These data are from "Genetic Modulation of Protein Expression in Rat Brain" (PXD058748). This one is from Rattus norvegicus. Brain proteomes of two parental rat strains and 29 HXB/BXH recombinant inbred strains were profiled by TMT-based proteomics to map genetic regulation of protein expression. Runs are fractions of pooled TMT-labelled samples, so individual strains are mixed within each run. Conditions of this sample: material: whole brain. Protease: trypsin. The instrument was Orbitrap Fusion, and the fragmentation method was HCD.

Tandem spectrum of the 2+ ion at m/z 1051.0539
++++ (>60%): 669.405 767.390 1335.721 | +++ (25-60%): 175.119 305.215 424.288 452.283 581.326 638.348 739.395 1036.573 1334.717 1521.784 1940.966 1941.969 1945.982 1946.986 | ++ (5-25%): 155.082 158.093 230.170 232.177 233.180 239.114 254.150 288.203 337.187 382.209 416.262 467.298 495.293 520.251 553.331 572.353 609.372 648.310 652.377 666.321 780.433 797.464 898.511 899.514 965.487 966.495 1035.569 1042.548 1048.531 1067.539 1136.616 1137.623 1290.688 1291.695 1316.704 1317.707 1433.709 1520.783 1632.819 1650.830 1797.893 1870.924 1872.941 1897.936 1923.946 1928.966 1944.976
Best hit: [TMTpro]-FEGEPTTHTQPGVQLR, high, 99%
Elemental formula: C86[13C]7H146N24[15N]2O29
Mass error: +0.4 ppm
Intensity explained: 55%
Bonds covered: 13 of 15
Order not fixed by the main ion series: P5-T6, G12-V13
Ion assignments:
175.119	y1+
288.203	y2+
416.262	y3+
572.353	y5+
669.405	y6+
797.464	y7+
898.511	y8+
1035.569	y9+
1136.616	y10+
1334.717	y12+
1520.783	y14+
452.283	b1+
581.326	b2+
638.348	b3+
767.390	b4+
965.487	b6+
158.093	y1-NH3+
652.377	y6-NH3+
780.433	y7-NH3+
1316.704	y12-H2O+
1048.531	b7-H2O+
424.288	a1+
553.331	a2+
739.395	a4+
1042.548	precursor-NH3++
155.082	int(PG)
239.114	int(TH)
254.150	int(PGV)
382.209	int(QPGV)
495.293	int(PGVQL)
666.321	int(PTTHTQ)
305.215	cleaved tag
899.514	y8+ 13C